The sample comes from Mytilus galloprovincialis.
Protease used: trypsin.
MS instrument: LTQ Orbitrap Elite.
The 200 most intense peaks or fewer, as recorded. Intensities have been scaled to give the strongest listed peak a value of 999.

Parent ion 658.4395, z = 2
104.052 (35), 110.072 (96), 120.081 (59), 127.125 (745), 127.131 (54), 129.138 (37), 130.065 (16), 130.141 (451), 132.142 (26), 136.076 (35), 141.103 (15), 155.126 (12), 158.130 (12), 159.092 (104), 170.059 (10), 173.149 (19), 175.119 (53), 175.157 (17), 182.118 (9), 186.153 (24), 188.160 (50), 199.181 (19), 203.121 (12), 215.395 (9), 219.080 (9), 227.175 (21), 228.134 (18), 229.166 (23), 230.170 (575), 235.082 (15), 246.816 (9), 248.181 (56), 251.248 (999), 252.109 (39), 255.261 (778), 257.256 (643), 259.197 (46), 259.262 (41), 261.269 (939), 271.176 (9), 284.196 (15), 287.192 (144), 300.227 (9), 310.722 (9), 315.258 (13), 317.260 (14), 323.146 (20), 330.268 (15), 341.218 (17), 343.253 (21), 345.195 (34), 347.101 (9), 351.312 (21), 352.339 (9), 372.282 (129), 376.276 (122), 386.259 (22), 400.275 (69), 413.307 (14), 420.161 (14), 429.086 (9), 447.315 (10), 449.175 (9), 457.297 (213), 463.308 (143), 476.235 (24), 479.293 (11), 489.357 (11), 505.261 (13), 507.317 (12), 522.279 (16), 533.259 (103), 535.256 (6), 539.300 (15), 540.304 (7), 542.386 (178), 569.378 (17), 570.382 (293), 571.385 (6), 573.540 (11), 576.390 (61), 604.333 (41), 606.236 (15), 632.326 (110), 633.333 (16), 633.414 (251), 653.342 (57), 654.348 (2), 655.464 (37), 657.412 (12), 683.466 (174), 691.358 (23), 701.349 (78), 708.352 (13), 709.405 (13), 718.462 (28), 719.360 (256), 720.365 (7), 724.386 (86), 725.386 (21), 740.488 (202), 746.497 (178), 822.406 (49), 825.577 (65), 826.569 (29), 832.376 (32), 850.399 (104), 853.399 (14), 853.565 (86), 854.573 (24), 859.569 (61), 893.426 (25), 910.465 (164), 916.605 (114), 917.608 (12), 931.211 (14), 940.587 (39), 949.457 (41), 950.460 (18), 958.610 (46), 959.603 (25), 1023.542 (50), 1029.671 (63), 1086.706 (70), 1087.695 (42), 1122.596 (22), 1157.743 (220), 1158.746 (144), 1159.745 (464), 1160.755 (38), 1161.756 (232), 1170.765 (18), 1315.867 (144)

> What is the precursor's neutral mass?
1314.864 Da. Working: subtract the proton mass 1.00728 from the m/z, then multiply by 2.

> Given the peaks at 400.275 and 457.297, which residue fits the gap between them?
Spacing 57.022 -> glycine (G), residue mass 57.021.

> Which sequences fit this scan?
  [TMT6plex]-GLGLLGLSK[TMT6plex], 99%

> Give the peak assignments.
* 376.276 = y1
* 463.308 = y2
* 576.390 = y3
* 633.414 = y4
* 746.497 = y5
* 916.605 = y7
* 287.192 = b1
* 400.275 = b2
* 457.297 = b3
* 570.382 = b4
* 683.466 = b5
* 740.488 = b6
* 853.565 = b7
* 259.197 = a1
* 372.282 = a2
* 542.386 = a4
* 825.577 = a7
* 1315.867 = precursor
* 284.196 = int(LGL)
* 341.218 = int(GLLG)
* 230.170 = whole tag
* 127.125 = tag reporter
* 127.131 = tag reporter
* 129.138 = tag reporter
* 130.141 = tag reporter
* 571.385 = b4 13C
* 854.573 = b7 13C
* 917.608 = y7 13C

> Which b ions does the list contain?
b1, b2, b3, b4, b5, b6 and b7.

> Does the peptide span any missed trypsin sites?
None.

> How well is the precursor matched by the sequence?
The expected m/z is 658.4393, making the error +0.3 ppm.